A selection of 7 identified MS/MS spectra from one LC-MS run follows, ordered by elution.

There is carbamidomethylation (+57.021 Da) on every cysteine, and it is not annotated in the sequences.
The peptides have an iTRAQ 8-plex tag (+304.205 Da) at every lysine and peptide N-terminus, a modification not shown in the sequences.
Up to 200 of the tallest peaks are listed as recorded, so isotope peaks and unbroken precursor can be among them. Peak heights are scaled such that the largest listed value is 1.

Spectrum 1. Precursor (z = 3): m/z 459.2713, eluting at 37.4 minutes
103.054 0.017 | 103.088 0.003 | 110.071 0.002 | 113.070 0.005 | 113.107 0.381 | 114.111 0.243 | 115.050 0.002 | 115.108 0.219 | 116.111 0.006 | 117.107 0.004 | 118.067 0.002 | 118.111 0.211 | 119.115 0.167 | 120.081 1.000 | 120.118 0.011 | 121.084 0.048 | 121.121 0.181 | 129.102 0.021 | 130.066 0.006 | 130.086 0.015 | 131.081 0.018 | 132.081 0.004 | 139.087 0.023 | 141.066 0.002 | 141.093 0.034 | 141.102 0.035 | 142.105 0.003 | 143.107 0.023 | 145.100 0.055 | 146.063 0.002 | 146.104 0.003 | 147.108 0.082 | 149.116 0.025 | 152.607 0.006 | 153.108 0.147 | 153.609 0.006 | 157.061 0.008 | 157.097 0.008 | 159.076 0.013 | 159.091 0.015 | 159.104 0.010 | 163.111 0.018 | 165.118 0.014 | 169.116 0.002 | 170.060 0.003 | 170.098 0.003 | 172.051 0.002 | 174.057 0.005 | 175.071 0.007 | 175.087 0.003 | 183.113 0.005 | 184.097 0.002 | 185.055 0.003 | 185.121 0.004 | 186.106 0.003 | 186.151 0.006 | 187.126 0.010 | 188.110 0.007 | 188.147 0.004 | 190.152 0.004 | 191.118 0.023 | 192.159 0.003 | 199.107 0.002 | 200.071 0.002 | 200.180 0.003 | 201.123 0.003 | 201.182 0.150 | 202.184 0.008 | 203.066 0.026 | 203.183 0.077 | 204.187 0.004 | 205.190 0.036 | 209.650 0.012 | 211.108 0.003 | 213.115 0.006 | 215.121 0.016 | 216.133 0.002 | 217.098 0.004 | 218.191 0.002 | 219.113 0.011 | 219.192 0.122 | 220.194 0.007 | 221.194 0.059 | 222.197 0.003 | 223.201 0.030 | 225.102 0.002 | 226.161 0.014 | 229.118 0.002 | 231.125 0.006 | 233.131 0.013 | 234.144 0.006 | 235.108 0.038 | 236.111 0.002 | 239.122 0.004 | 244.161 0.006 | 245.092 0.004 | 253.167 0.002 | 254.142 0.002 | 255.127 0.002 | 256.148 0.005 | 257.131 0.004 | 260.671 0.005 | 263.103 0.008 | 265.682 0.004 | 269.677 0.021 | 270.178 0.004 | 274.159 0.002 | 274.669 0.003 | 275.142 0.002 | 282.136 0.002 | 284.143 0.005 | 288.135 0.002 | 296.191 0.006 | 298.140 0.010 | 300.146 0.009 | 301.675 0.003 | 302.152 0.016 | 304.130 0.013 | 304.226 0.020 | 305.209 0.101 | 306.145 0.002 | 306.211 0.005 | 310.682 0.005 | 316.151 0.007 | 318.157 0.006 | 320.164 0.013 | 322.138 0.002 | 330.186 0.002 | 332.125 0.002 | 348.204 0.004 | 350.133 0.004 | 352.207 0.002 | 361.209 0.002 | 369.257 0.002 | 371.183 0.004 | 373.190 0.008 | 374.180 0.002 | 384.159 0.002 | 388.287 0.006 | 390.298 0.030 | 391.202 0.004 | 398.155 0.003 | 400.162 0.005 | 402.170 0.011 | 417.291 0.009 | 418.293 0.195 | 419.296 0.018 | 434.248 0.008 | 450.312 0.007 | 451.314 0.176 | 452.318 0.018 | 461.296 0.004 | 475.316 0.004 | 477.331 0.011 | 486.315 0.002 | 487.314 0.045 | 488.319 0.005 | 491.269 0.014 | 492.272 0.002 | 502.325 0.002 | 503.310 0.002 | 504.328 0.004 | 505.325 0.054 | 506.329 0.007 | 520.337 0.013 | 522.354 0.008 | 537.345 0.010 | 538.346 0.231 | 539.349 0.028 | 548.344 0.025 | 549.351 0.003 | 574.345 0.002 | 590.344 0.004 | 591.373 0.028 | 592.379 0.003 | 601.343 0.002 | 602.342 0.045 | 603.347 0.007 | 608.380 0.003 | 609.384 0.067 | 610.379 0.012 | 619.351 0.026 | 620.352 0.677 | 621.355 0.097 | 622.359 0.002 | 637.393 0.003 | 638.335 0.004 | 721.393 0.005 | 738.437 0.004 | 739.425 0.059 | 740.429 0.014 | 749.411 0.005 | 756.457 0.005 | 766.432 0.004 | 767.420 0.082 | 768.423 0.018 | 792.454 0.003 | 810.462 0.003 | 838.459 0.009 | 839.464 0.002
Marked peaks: 451.31: y1 | 226.16: y1²⁺ | 538.35: y2 | 269.68: y2²⁺ | 609.38: y3 | 756.46: y4 | 418.29: b1 | 505.33: b2 | 620.35: b3 | 767.42: b4 | 838.46: b5 | 520.34: y2-H2O | 260.67: y2-H2O²⁺ | 591.37: y3-H2O | 296.19: y3-H2O²⁺ | 738.44: y4-H2O | 739.43: y4-NH3 | 487.31: b2-H2O | 602.34: b3-H2O | 749.41: b4-H2O | 390.30: a1 | 477.33: a2 | 810.46: a5 | 131.08: internal AS-CO | 141.07: internal AS-H2O | 159.08: internal AS | 175.07: internal SD-CO | 185.06: internal SD-H2O | 191.12: internal FA-CO | 203.07: internal SD | 219.11: internal FA | 235.11: internal DF-CO | 263.10: internal DF | 306.15: internal FAS | 332.13: internal SDF-H2O | 350.13: internal SDF | 305.21: cleaved tag | 113.11: reporter ion | 114.11: reporter ion | 115.11: reporter ion | 116.11: reporter ion | 117.11: reporter ion | 118.11: reporter ion | 119.12: reporter ion | 120.12: reporter ion | 121.12: reporter ion | 236.11: internal DF-CO+i | 270.18: y2²⁺+i | 306.21: cleaved tag+i | 419.30: b1+i | 452.32: y1+i | 488.32: b2-H2O+i | 506.33: b2+i | 539.35: y2+i | 592.38: y3-H2O+i | 603.35: b3-H2O+i | 621.36: b3+i | 622.36: b3+2i | 740.43: y4-NH3+i | 768.42: b4+i | 839.46: b5+i
Peptide candidates:
  LSDFASK 99%
Precursor mass error: -3.5 ppm
Measured neutral mass: 1374.792 Da

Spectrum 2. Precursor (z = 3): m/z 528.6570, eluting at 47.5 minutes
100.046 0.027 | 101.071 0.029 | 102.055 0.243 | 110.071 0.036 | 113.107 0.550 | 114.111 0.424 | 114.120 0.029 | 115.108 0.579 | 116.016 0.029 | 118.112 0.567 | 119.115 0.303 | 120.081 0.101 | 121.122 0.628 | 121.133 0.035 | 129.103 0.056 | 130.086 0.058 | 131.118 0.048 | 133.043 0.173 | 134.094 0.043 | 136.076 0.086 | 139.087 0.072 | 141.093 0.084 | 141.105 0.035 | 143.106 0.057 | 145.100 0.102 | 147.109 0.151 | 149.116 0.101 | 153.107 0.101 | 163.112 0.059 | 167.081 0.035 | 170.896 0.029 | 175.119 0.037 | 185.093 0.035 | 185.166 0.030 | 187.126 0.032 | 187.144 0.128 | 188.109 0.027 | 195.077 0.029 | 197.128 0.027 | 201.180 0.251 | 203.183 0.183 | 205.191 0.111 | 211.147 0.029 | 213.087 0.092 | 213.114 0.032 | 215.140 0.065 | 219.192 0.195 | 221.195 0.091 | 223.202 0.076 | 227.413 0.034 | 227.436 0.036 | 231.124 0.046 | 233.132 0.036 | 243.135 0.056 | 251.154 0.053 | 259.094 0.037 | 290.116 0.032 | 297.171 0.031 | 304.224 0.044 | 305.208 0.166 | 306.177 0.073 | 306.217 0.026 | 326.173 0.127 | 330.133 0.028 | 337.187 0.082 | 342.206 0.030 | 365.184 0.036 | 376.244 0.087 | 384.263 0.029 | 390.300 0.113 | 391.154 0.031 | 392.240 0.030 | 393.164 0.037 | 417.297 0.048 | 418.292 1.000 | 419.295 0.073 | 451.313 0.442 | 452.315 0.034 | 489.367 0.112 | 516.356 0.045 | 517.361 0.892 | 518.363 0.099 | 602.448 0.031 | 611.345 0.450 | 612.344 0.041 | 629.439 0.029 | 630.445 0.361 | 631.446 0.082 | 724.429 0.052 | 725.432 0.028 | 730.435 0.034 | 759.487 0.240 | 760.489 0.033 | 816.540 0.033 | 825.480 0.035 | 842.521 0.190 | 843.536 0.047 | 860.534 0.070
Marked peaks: 451.31: y1 | 611.35: y2 | 306.18: y2²⁺ | 724.43: y3 | 825.48: y4 | 418.29: b1 | 517.36: b2 | 630.45: b3 | 759.49: b4 | 860.53: b5 | 842.52: b5-H2O | 390.30: a1 | 489.37: a2 | 602.45: a3 | 102.06: imm(E) | 133.04: imm(C(cam)) | 113.11: reporter ion | 114.11: reporter ion | 114.12: reporter ion | 115.11: reporter ion | 118.11: reporter ion | 119.12: reporter ion | 121.12: reporter ion | 419.30: b1+i | 452.32: y1+i | 518.36: b2+i | 612.34: y2+i | 631.45: b3+i | 725.43: y3+i | 760.49: b4+i
Peptide candidates:
  LVLETLCK 99%
Precursor mass error: -5.4 ppm
Measured neutral mass: 1582.949 Da

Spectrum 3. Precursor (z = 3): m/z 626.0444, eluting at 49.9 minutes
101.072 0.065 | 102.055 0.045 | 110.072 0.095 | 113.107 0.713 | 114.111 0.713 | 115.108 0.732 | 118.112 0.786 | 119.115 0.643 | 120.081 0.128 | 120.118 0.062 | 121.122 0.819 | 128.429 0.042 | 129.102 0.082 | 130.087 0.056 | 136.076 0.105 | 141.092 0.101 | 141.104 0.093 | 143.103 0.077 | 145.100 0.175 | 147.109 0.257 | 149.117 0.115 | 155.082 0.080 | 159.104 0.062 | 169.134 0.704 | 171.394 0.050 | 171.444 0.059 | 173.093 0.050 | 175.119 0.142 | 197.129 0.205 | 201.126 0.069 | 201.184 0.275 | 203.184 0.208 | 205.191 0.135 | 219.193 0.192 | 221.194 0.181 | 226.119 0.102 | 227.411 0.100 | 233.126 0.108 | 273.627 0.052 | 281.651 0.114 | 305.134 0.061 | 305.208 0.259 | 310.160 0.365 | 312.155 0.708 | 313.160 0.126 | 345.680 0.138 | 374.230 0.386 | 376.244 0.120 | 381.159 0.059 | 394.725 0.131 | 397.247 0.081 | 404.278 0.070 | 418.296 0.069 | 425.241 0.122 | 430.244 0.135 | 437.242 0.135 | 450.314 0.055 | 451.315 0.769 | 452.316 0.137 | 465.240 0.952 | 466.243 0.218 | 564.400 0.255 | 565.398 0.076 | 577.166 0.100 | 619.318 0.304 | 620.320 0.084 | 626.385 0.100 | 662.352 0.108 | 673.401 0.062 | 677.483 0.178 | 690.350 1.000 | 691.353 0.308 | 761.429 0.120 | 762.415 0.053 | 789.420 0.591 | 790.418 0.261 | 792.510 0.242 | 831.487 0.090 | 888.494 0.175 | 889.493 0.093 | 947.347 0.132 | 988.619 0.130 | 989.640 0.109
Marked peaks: 451.32: y1 | 564.40: y2 | 677.48: y3 | 792.51: y4 | 988.62: y6 | 465.24: b1 | 619.32: b3 | 690.35: b4 | 789.42: b5 | 888.49: b6 | 437.24: a1 | 662.35: a4 | 761.43: a5 | 226.12: internal PGA | 312.16: internal PVD | 425.24: internal PVDL | 113.11: reporter ion | 114.11: reporter ion | 115.11: reporter ion | 118.11: reporter ion | 119.12: reporter ion | 120.12: reporter ion | 121.12: reporter ion | 313.16: internal PVD+i | 452.32: y1+i | 466.24: b1+i | 565.40: y2+i | 620.32: b3+i | 691.35: b4+i | 790.42: b5+i | 889.49: b6+i
Peptide candidates:
  CPGAVVPVDLLK 99%
Precursor mass error: +0.0 ppm
Measured neutral mass: 1875.111 Da

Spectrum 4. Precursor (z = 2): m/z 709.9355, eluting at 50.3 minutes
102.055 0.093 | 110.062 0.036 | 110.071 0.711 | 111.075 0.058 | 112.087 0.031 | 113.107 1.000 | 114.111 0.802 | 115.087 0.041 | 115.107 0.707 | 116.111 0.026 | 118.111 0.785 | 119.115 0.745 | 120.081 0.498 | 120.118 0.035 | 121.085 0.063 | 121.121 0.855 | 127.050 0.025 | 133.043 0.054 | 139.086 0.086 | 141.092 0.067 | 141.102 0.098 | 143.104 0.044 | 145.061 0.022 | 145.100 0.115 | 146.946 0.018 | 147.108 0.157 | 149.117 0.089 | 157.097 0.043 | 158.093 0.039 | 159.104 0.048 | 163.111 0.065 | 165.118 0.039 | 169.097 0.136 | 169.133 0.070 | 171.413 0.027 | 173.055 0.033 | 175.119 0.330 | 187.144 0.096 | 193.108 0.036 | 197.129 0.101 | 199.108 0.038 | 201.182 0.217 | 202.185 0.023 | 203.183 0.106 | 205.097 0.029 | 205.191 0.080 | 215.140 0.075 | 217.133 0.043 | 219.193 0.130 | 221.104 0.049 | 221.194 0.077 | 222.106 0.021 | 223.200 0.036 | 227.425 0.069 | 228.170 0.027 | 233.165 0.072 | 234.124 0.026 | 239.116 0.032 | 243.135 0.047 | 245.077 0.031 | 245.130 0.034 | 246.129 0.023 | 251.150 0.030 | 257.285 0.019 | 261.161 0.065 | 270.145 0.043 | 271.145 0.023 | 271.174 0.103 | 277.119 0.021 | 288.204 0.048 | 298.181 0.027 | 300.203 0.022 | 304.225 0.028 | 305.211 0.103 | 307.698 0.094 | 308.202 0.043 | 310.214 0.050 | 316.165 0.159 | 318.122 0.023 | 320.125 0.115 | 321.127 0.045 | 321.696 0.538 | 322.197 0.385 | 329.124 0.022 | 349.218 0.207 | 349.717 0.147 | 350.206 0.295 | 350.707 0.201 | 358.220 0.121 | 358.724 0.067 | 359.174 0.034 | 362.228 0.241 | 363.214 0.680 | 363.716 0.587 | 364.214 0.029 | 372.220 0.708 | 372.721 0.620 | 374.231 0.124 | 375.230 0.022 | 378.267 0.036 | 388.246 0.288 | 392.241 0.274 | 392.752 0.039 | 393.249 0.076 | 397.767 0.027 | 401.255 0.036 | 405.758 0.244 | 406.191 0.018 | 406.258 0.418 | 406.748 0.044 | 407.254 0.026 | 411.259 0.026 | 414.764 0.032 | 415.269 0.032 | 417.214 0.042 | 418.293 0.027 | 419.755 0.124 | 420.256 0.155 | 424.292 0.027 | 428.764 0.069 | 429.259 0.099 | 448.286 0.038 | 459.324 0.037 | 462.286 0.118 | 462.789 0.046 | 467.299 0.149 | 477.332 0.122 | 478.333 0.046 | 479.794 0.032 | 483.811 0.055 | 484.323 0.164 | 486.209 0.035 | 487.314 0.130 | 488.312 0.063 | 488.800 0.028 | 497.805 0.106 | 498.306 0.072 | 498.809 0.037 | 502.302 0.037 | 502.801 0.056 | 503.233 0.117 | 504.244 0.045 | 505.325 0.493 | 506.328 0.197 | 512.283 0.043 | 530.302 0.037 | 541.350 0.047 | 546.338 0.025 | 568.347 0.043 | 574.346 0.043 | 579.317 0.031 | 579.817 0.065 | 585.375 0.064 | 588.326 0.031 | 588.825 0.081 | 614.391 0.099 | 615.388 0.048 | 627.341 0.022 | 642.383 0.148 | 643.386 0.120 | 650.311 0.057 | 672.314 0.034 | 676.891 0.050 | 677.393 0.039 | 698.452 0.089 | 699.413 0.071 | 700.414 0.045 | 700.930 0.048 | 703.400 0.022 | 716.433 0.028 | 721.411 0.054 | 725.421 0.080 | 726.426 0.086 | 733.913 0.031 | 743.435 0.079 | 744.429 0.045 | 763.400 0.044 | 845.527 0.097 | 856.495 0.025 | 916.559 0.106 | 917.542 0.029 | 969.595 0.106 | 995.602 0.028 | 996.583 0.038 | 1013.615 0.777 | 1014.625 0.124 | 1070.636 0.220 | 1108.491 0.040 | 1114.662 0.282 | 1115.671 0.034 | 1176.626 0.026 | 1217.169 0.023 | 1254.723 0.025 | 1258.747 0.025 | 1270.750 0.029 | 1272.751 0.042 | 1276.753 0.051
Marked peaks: 175.12: y1 | 288.20: y2 | 484.32: y4 | 585.38: y5 | 698.45: y6 | 845.53: y7 | 916.56: y8 | 1013.62: y9 | 406.26: b1 | 574.35: b3 | 721.41: b4 | 158.09: y1-NH3 | 271.17: y2-NH3 | 467.30: y4-NH3 | 568.35: y5-NH3 | 995.60: y9-H2O | 996.58: y9-NH3 | 703.40: b4-H2O | 917.54: b6-H2O | 378.27: a1 | 700.93: parent-H2O²⁺ | 112.09: imm(R-NH3) | 305.21: cleaved tag | 113.11: reporter ion | 114.11: reporter ion | 115.11: reporter ion | 116.11: reporter ion | 118.11: reporter ion | 119.12: reporter ion | 120.12: reporter ion | 121.12: reporter ion | 1014.63: y9+i
Peptide candidates:
  TPAFLTPVLR 99%
Precursor mass error: -2.5 ppm
Measured neutral mass: 1417.856 Da

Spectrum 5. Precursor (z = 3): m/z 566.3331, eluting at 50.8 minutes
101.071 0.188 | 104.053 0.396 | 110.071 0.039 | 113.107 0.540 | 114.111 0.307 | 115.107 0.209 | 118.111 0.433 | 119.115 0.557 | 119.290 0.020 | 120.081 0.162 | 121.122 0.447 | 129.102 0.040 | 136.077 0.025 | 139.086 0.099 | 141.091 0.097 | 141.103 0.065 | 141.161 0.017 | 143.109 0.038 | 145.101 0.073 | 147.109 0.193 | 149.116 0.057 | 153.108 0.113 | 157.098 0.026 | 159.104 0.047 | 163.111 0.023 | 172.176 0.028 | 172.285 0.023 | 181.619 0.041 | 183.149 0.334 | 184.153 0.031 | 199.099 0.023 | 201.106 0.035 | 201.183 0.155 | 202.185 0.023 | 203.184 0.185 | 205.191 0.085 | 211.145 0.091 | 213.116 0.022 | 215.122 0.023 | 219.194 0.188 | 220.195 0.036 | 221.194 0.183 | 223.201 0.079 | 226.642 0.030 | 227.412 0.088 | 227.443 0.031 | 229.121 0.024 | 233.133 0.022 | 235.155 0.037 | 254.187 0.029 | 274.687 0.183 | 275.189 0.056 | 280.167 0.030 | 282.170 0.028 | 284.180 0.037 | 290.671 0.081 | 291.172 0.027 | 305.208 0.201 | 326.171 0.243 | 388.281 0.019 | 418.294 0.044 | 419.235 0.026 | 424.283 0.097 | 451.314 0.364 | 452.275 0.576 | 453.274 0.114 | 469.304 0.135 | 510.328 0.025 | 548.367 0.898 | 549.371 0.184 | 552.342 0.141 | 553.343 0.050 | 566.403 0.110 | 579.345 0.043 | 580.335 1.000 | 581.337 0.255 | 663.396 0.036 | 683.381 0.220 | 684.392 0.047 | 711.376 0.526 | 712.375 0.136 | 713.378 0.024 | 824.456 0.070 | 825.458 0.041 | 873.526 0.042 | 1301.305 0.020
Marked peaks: 451.31: y1 | 548.37: y2 | 274.69: y2²⁺ | 663.40: y3 | 873.53: y5 | 452.28: b1 | 580.34: b2 | 711.38: b3 | 824.46: b4 | 424.28: a1 | 552.34: a2 | 683.38: a3 | 326.17: internal PLD | 101.07: imm(Q) | 104.05: imm(M) | 305.21: cleaved tag | 113.11: reporter ion | 114.11: reporter ion | 115.11: reporter ion | 118.11: reporter ion | 119.12: reporter ion | 121.12: reporter ion | 275.19: y2²⁺+i | 453.27: b1+i | 549.37: y2+i | 553.34: a2+i | 581.34: b2+i | 712.38: b3+i | 713.38: b3+2i | 825.46: b4+i
Peptide candidates:
  FQMIPLDPK 99%
Precursor mass error: -4.0 ppm
Measured neutral mass: 1695.977 Da

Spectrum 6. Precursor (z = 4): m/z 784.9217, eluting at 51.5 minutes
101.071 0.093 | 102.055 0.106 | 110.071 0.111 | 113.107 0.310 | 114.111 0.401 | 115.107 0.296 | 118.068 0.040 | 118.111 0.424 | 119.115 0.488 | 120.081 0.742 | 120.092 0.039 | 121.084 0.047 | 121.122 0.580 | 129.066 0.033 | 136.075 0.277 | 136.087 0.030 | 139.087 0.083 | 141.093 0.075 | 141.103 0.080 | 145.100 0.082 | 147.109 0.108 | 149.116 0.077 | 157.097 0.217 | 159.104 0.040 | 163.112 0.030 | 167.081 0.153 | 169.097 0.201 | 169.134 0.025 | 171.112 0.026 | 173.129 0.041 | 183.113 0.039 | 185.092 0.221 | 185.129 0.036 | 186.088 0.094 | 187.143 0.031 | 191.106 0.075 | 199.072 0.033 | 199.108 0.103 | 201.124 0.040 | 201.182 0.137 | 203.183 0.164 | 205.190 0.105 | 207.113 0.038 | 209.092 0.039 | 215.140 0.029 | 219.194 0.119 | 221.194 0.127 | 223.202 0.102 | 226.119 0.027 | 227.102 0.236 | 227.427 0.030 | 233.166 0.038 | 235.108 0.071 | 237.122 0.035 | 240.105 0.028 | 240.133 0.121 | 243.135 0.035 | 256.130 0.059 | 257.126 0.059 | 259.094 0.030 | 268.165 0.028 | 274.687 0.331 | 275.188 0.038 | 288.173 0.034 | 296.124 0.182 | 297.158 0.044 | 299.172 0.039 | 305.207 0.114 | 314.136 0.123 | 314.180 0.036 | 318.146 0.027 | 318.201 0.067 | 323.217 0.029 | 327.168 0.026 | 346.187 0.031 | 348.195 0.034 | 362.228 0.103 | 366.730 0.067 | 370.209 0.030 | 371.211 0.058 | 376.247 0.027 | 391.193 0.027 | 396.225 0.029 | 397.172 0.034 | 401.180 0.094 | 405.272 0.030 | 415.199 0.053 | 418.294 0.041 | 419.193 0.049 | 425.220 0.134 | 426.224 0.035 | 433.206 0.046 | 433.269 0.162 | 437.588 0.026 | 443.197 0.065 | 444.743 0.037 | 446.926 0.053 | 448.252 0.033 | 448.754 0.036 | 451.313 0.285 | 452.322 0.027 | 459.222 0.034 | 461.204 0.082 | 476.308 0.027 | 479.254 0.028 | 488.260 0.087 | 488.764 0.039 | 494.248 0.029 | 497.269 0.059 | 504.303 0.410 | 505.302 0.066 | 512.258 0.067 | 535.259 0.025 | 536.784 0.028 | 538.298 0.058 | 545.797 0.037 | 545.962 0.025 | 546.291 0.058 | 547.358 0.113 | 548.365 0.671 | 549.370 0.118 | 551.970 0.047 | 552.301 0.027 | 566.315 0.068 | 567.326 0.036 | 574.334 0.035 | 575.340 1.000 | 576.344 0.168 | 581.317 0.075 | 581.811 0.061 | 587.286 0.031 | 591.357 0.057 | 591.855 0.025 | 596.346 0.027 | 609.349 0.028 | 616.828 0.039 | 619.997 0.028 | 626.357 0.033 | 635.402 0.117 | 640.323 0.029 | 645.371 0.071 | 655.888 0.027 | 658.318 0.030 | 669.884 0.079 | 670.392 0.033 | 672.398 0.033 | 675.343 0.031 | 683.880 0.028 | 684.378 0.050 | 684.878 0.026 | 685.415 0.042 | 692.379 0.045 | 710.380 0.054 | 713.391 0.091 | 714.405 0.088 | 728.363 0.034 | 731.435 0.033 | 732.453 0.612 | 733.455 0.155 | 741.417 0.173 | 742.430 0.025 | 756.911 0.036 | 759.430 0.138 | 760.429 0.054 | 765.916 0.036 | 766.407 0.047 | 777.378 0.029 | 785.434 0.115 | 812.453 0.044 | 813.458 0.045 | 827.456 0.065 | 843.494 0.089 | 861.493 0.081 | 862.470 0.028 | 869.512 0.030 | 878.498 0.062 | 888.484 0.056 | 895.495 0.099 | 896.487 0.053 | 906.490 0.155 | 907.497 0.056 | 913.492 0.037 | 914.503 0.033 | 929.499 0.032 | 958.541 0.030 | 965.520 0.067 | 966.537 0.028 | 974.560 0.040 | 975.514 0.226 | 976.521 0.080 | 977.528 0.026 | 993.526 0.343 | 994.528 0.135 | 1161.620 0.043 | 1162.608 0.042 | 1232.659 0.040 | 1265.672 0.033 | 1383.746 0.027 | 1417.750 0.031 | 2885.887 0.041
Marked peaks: 451.31: y1 | 548.37: y2 | 274.69: y2²⁺ | 635.40: y3 | 318.20: y3²⁺ | 732.45: y4 | 366.73: y4²⁺ | 861.49: y5 | 974.56: y6 | 362.23: b1 | 433.27: b2 | 504.30: b3 | 575.34: b4 | 672.40: b5 | 759.43: b6 | 906.49: b7 | 993.53: b8 | 1161.62: b10 | 1232.66: b11 | 1417.75: b13 | 843.49: y5-H2O | 741.42: b6-H2O | 888.48: b7-H2O | 975.51: b8-H2O | 405.27: a2 | 476.31: a3 | 731.44: a6 | 878.50: a7 | 129.07: internal AG | 141.10: internal AP-CO | 157.10: internal PS-CO | 167.08: internal PS-H2O | 169.10: internal AP | 171.11: internal TP-CO | 185.09: internal PS | 185.13: internal LA | 186.09: internal GQ | 199.11: internal TP | 207.11: internal SF-CO | 209.09: internal PE-H2O | 215.14: internal IE-CO | 227.10: internal PE | 235.11: internal SF | 240.13: internal AAP | 243.14: internal IE | 299.17: internal GQL | 370.21: internal AGQL | 419.19: internal PSFS | 461.20: internal PESF | 538.30: internal PAAGQL | 101.07: imm(Q) | 102.06: imm(E) | 113.11: reporter ion | 114.11: reporter ion | 115.11: reporter ion | 118.11: reporter ion | 119.12: reporter ion | 121.12: reporter ion | 275.19: y2²⁺+i | 505.30: b3+i | 549.37: y2+i | 576.34: b4+i | 733.46: y4+i | 760.43: b6+i | 907.50: b7+i | 976.52: b8-H2O+i | 977.53: b8-H2O+2i | 994.53: b8+i
Peptide candidates:
  GAAAPSFSPAAGQLATPESFIEPSPK 99%
Precursor mass error: -4.0 ppm
Measured neutral mass: 3135.658 Da

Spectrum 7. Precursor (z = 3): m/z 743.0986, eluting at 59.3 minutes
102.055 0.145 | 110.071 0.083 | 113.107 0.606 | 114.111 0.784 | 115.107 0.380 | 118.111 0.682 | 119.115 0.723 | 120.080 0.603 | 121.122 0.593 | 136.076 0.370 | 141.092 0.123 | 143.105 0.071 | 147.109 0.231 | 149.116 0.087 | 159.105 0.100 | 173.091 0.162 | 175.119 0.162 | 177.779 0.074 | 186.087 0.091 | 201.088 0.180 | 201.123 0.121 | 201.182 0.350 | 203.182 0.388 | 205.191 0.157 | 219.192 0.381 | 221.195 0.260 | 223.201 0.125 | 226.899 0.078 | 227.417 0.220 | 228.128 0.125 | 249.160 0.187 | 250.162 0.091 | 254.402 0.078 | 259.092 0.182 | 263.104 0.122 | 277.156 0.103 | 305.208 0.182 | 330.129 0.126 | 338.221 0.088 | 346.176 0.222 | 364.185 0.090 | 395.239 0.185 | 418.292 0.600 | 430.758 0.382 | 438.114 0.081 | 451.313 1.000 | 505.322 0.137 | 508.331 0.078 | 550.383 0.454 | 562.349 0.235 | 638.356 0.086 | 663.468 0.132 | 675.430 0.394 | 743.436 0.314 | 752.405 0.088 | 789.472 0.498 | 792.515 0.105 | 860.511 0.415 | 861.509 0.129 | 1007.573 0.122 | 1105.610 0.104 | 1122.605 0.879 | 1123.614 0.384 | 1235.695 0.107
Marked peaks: 451.31: y1 | 550.38: y2 | 663.47: y3 | 792.52: y4 | 418.29: b1 | 505.32: b2 | 562.35: b3 | 675.43: b4 | 789.47: b5 | 860.51: b6 | 1007.57: b7 | 1122.61: b8 | 1235.70: b9 | 173.09: internal AE-CO | 186.09: internal NA | 201.09: internal AE | 259.09: internal EE | 263.10: internal FD | 330.13: internal AEE | 102.06: imm(E) | 305.21: cleaved tag | 113.11: reporter ion | 114.11: reporter ion | 115.11: reporter ion | 118.11: reporter ion | 119.12: reporter ion | 121.12: reporter ion | 861.51: b6+i | 1123.61: b8+i
Peptide candidates:
  LSGLNAFDIAEELVK 99%
Precursor mass error: +0.8 ppm
Measured neutral mass: 2226.274 Da

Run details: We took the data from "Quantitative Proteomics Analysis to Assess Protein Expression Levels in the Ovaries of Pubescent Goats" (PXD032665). Organism: Capra hircus. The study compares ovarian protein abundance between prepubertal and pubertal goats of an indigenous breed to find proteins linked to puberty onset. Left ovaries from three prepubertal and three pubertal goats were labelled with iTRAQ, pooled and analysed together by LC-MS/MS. Sample details: strain: Anhui white goat; material: ovary; itraq mix: prepubertal and pubertal ovaries. Cleavage enzyme: trypsin. Measurements were performed with Q Exactive HF as the instrument.